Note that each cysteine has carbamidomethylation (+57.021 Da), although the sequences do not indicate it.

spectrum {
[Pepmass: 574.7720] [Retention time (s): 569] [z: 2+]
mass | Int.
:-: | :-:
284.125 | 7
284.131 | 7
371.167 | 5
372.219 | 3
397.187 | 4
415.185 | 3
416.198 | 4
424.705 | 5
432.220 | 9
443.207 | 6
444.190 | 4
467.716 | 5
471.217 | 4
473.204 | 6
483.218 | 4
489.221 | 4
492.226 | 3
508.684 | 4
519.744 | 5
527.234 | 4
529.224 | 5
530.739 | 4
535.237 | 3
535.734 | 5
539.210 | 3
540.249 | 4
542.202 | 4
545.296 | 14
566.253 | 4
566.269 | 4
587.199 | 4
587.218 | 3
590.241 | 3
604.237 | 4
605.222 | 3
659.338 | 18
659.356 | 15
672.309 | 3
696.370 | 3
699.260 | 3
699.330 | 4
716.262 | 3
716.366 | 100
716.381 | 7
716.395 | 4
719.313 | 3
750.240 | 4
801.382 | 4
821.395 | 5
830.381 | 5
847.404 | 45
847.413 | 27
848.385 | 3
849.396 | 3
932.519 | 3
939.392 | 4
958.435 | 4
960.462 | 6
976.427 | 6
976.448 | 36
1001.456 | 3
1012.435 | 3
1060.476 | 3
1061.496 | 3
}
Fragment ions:
432.22: y3 +QER
716.37: y6 +GNL
847.41: y7 +M
976.45: y8 +E
604.24: b6
830.38: y7-NH3
958.44: y8-H2O
1060.48: y9-NH3
530.74: y9-NH3++
284.13: b3-H2O
587.22: b6-NH3
566.25: precursor-NH3++
416.20: MGNL internal
Candidate: ATEMGNLQER (confident)
Calculated monoisotopic mass: 1147.5292 Da | Error: +0.2 ppm | Explained intensity: 43% | Bond coverage: 5 of 9 | Protein's organism: Caulobacter vibrioides

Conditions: The material is from Caulobacter vibrioides. Conditions of this sample: material: whole cells (total protein fraction). The enzyme used for digestion was trypsin. These spectra were measured on timsTOF Pro.